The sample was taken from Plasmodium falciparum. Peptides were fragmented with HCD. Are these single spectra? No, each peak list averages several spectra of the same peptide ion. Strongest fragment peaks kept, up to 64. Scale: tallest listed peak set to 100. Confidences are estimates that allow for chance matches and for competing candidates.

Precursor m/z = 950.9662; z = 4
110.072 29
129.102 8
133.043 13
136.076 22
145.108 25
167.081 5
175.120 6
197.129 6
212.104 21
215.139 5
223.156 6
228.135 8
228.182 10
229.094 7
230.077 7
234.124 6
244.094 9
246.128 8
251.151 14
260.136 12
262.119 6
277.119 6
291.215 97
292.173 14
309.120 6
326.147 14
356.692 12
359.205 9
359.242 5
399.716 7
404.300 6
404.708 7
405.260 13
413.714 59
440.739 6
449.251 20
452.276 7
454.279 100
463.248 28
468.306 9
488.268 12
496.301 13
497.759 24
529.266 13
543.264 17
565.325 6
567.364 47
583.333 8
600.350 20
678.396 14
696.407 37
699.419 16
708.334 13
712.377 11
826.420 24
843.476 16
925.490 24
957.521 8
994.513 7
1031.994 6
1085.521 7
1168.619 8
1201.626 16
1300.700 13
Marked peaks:
m/z 110.072: imm(H)
m/z 133.043: imm(C(cam))
m/z 136.076: imm(Y)
m/z 145.108: intact tag
m/z 212.104: PN internal
m/z 223.156: IH-CO internal
m/z 228.135: LN internal
m/z 229.094: NN internal
m/z 230.077: DN internal
m/z 234.124: NF-CO internal
m/z 244.094: EN internal
m/z 251.151: IH internal
m/z 262.119: NF internal
m/z 277.119: FE internal
m/z 291.215: y1
m/z 292.173: b4++
m/z 326.147: THS internal
m/z 356.692: b5++
m/z 359.242: b2
m/z 404.708: b6-H2O++
m/z 413.714: b6++
m/z 454.279: y2
m/z 463.248: b7++
m/z 468.306: a3
m/z 496.301: b3
m/z 543.264: b8++
m/z 565.325: b4-H2O
m/z 567.364: y3
m/z 583.333: b4
m/z 678.396: y4-H2O
m/z 696.407: y4
m/z 712.377: b5
m/z 826.420: b6
m/z 843.476: y5
m/z 925.490: b7
m/z 957.521: y6
m/z 1031.994: b16++
m/z 1085.521: b8
m/z 1168.619: y8
Call: [+144.1021]-LTHSENVC[+57.0215]LNEEQNIHLLDNDPNNFEIYK[+144.1021]
Certainty: 99%
Modified residues: an iTRAQ 4-plex tag on the N-terminus, carbamidomethylation on C8 and an iTRAQ 4-plex tag on K29; Formula: C159[13C]6H254N44[15N]2O55S; Matched intensity: 74%; Cleavages seen: 15 of 28